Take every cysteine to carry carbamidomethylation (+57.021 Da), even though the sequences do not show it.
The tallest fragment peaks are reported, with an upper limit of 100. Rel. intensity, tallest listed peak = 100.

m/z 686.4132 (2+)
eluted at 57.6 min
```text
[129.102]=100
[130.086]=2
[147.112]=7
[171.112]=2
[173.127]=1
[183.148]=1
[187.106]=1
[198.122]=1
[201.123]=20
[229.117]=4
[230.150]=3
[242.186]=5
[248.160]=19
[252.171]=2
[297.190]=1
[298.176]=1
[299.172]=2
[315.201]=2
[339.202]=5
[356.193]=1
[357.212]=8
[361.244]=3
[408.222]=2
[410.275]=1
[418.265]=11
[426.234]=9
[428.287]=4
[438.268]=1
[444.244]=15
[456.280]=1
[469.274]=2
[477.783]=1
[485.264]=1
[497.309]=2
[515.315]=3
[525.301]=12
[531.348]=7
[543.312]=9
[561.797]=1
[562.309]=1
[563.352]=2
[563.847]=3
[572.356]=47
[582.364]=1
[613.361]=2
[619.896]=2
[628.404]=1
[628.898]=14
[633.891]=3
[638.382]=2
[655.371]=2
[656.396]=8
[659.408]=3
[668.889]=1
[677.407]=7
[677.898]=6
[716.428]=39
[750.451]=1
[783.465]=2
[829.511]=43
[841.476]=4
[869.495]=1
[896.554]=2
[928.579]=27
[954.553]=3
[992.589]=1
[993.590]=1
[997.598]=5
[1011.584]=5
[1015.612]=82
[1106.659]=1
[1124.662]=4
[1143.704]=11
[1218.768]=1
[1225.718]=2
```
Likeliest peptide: DLKSVLGQLGITK
ID confidence: very strong, 99%
Other candidates: none close
Formula: C61H110N16O19 | Intensity explained: 95% | Bond coverage: 12 of 12 | Protein match: Alpha-1-antitrypsin (SERPINA1, P01009) | Location: 322-334 | Protein's organism: Homo sapiens | Residues whose order the peaks leave open: none
What each peak is: y1-18 129.102, y10 1015.612, y11^2+ 572.356, y8 829.511, y7 716.428, y9 928.579, a2 201.123, y2 248.160, b4 444.244, y12^2+ 628.898, b5-18 525.301, y4 418.265, y11 1143.704, b4-18 426.234, b5 543.312, b6 656.396, b3 357.212, y5 531.348, precursor-18^2+ 677.407, y1 147.112, precursor-17^2+ 677.898, y10-18 997.598, b3-18 339.202, b10 1011.584, internal-LK 242.186, b2 229.117, b11 1124.662, internal-LKSV 428.287, b8 841.476, y6 659.408, y3 361.244, y11-17^2+ 563.847, y2-18 230.150, b9 954.553, a5 515.315, y1-17 130.086, b9-17^2+ 469.274, internal-LG 171.112, y11-18^2+ 563.352, internal-LGQ 299.172, b6-18 638.382, b12^2+ 613.361, internal-KSV 315.201, y12-18^2+ 619.896, b12 1225.718, a6 628.404, internal-GQLG 356.193, y9-17^2+ 456.280, internal-KSV-18 297.190, b11-18 1106.659, b9^2+ 477.783, internal-SV 187.106

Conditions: Source organism: Homo sapiens. The data were collected using HCD fragmentation.